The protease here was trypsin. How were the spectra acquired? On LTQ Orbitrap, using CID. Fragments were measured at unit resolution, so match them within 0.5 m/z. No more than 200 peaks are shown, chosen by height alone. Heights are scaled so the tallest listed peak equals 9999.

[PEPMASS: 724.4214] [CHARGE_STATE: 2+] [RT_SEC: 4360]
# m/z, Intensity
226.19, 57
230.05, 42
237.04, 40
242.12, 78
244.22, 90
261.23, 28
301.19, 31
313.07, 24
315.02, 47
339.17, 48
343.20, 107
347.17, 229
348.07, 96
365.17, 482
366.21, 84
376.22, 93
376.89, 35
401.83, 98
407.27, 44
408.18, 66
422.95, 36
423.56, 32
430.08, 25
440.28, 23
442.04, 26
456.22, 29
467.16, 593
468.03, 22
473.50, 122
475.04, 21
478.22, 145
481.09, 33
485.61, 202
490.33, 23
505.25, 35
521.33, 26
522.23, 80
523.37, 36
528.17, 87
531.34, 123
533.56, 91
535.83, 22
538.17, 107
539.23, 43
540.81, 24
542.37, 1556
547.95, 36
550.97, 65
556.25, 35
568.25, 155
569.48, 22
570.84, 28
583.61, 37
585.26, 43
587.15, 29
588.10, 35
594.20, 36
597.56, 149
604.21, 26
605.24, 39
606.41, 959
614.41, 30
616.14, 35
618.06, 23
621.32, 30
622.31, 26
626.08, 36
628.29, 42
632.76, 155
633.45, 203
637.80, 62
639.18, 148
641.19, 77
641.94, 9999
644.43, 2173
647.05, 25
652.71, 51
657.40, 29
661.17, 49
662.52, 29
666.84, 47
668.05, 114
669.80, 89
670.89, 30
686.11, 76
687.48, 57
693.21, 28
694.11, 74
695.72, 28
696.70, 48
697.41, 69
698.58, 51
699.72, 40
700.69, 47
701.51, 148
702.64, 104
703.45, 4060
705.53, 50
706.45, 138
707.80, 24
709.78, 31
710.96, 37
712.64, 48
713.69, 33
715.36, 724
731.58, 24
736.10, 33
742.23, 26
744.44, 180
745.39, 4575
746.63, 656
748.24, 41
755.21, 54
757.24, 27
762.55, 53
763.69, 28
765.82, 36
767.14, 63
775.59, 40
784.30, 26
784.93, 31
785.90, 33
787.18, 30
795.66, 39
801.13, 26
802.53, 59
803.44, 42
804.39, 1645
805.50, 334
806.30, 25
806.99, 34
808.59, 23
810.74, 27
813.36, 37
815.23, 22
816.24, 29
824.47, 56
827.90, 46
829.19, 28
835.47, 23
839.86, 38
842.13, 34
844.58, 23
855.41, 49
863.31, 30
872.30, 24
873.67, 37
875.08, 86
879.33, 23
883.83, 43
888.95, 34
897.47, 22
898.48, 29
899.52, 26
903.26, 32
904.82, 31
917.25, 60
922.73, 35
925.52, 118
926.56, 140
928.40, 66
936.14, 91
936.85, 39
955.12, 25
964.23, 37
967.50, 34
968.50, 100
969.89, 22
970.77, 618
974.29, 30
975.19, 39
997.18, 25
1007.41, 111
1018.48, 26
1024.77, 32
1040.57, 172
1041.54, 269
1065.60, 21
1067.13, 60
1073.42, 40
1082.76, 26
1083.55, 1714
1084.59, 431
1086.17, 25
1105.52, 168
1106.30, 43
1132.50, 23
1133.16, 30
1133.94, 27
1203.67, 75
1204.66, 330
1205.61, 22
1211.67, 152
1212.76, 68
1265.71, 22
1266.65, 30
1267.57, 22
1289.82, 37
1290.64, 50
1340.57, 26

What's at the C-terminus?
F, phenylalanine.

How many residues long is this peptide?
11 residues in total.

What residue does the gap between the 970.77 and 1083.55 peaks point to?
Measured gap 112.78 versus residue mass 113.08: a match to leucine or isoleucine (L/I).

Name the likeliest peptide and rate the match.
{"[TMT6plex]-ISTITPQIQAF": "99%"}

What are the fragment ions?
347.17 [y3-H2O], 365.17 [y3], 366.21 [y3 isotope], 606.41 [y5], 644.43 [b4], 703.45 [y6], 715.36 [parent-H2O²⁺], 745.39 [b5], 804.39 [y7], 805.50 [y7 isotope], 970.77 [b7], 1083.55 [b8], 1084.59 [b8 isotope]

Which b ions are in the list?
b4, b5, b7 and b8.

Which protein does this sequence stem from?
Cell division cycle protein 27 homolog (CDC27, P30260), residues 442 to 452.

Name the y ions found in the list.
y3, y5, y6 and y7.